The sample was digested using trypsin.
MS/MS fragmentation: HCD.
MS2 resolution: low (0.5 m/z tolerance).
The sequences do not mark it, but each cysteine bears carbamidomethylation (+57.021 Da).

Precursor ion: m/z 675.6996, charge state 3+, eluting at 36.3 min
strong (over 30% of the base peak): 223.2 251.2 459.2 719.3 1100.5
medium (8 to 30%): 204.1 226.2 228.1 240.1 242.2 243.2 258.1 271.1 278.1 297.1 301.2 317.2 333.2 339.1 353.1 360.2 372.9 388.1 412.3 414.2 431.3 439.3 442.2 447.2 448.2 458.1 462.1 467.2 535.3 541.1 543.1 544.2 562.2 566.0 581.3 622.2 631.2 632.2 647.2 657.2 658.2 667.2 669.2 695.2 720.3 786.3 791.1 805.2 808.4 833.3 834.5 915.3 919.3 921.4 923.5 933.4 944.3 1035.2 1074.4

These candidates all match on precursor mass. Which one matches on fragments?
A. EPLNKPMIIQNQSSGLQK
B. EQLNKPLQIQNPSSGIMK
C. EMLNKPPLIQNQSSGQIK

Answer: B

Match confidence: 0.99
Assignments:
* 278.1 = y2
* 535.3 = y5
* 622.2 = y6
* 719.3 = y7
* 833.3 = y8
* 1074.4 = y10
* 258.1 = b2
* 412.3 = b7^2+
* 240.1 = b2-H2O
* 353.1 = b3-H2O
* 933.4 = b8-H2O
* 720.3 = y7 13C
* 834.5 = y8 13C